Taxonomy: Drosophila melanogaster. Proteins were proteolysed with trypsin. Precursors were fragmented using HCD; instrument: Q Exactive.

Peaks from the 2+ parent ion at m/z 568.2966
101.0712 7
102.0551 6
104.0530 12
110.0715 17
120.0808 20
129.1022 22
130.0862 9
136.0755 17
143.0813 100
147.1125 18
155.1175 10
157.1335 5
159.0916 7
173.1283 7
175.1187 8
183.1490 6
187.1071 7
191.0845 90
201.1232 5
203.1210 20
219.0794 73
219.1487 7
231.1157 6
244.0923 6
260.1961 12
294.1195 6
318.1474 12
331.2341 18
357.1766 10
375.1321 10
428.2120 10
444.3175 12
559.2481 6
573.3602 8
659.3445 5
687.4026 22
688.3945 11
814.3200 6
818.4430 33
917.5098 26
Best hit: SMVMNELALK
Reliability: 0.99
Formula: C48H86N12O15S2; Calculated monoisotopic mass: 1134.5777 Da; Precursor mass error: +0.8 ppm; Share of listed intensity explained: 63%; Bonds covered: 8 of 9; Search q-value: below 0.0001; Protein match: Anastral spindle 2, isoform A (ana2, Q9XZ31); Order not fixed by the main ion series: S1-M2
What each peak is: {"E immonium": 102.0551, "M immonium": 104.0530, "y1-H2O": 129.1022, "y1-NH3": 130.0862, "y1": 147.1125, "a2": 191.0845, "internal MV-CO": 203.1210, "b2": 219.0794, "internal MV": 231.1157, "internal NE": 244.0923, "y2": 260.1961, "b3": 318.1474, "y3": 331.2341, "internal NEL": 357.1766, "internal MNE": 375.1321, "internal NELA": 428.2120, "y4": 444.3175, "y5": 573.3602, "y6": 687.4026, "y7": 818.4430, "y8": 917.5098}